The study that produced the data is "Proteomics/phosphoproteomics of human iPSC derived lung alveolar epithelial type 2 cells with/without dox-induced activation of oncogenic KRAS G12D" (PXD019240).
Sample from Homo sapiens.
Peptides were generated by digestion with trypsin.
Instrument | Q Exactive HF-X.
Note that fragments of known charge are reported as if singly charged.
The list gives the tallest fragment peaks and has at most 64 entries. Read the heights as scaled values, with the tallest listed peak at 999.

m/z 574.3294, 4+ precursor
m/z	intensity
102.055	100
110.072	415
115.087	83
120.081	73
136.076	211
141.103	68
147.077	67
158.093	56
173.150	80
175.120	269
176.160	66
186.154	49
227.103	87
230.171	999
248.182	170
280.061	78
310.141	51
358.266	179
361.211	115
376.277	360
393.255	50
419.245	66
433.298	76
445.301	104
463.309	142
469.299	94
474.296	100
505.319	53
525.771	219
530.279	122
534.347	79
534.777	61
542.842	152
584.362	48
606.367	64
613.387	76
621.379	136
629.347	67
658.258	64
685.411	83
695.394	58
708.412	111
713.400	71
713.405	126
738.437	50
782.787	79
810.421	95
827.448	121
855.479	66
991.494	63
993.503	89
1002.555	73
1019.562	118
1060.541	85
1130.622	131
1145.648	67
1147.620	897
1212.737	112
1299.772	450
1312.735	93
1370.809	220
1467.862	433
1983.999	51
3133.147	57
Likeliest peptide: (+229.16)-KPEENPASK(+229.16)FSSASK(+229.16) - 98%
Molecular formula: C93[13C]12H171N22[15N]3O31
Calculated mass: 2293.2886 Da
Intensity explained: 46%
Bond coverage: 13 of 14
Neutral mass: 2293.288 Da
Fragment assignments: imm E (102.055), imm F (120.081), whole tag (230.171), b1 (358.266), y1 (376.277), y2-H2O (445.301), y2 (463.309), y3 (534.347), b3 (584.362), PASK(+229.16) internal (613.387), y4 (621.379), a4 (685.411), b4-H2O (695.394), y5 (708.412), b4 (713.405), b5-NH3 (810.421), b5 (827.448), y6 (855.479), y7 (1212.737), y8 (1299.772), y9 (1370.809), y10 (1467.862)